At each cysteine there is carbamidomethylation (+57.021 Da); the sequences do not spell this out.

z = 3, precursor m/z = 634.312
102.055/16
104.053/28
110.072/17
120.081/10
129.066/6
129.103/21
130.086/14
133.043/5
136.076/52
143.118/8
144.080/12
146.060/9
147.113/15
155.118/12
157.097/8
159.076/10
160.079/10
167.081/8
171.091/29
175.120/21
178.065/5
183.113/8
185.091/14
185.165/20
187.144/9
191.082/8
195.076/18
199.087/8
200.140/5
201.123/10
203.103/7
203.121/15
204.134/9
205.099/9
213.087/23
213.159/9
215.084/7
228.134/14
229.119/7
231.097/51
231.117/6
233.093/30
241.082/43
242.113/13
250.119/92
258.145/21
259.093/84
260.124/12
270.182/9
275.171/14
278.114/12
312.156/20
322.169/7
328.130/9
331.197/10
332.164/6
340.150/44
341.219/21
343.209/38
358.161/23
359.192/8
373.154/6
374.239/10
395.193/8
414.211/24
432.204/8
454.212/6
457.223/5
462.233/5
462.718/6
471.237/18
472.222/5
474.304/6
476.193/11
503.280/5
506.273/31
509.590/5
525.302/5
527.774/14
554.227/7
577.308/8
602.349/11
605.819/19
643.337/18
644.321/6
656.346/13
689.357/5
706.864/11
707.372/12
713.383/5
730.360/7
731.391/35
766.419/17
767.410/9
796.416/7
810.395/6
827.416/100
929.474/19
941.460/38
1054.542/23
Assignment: EEVMTTGVLNPSHYPAR (prob. 99%)
PTMs: none
Matched intensity: 64%
Organism: Salmo salar
Neutral mass: 1899.914 Da
Order not shown by the fragments: P15-A16
Fragment matches:
y1 175.120
y3 343.209
y4 506.273
y5 643.337
y5^2 322.169
y6 730.360
y7 827.416
y7^2 414.211
y8 941.460
y8^2 471.237
y9 1054.542
y9^2 527.774
y10^2 577.308
y11^2 605.819
y12^2 656.346
y13^2 706.864
b2 259.093
b3 358.161
y7-NH3 810.395
y8-H2O^2 462.233
y8-NH3^2 462.718
b2-H2O 241.082
b3-H2O 340.150
a1 102.055
a2 231.097
int. GV-CO 129.103
int. GV 157.097
int. TG 159.076
int. PS-H2O 167.081
int. PS 185.091
int. VL-CO 185.165
int. LN-CO 200.140
int. EV-CO 201.123
int. TT 203.103
int. VM-CO 203.121
int. MT-CO 205.099
int. VL 213.159
int. MT-H2O 215.084
int. LN 228.134
int. EV 229.119
int. VM 231.117
int. MT 233.093
int. TTG-H2O 242.113
int. TGV 258.145
int. TTG 260.124
int. GVL 270.182
int. VMT 332.164
int. TTGV 359.192
immonium M 104.053
immonium H 110.072
immonium Y 136.076
y13^2 isotope 707.372

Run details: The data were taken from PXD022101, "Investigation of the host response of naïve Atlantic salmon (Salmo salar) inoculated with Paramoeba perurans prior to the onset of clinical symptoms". The sample analysed here came from Salmo salar. Recorded for this sample: material: blood serum. Digestion was done with trypsin. Precursors were fragmented using HCD; instrument: Q Exactive.